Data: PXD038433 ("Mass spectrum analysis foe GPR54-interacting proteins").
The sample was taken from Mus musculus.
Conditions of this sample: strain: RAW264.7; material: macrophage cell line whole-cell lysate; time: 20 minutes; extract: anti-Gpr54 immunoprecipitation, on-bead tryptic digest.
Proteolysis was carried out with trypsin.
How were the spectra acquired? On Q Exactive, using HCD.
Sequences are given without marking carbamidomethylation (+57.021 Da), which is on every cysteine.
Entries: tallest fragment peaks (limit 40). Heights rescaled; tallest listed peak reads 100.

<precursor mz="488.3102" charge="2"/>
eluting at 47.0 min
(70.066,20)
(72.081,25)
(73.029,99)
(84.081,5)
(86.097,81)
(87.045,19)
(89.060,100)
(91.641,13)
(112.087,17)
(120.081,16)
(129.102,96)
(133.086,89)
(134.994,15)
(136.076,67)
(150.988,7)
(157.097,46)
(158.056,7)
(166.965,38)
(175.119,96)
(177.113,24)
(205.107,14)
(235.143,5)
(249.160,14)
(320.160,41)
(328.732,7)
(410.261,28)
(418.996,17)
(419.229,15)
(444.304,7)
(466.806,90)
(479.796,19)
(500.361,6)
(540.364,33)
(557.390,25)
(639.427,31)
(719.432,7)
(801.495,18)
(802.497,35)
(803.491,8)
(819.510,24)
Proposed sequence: [Carbamyl]-IYVLLRR
Probability correct: 0.85
Precursor error: +3.4 ppm | Observed mass: 974.606 Da | Order taken from the database: L5-R6
Fragment assignments:
y(1)	175.12
y(3)	444.30
y(4)	557.39
y(5)++	328.73
y(6)++	410.26
b(1)	157.10
b(2)	320.16
b(3)	419.23
b(6)	801.50
y(4)-NH3	540.36
y(5)-NH3	639.43
y(6)-NH3	802.50
a(1)	129.10
parent-NH3++	479.80
imm V	72.08
imm L/I	86.10
imm R-NH3	112.09
imm Y	136.08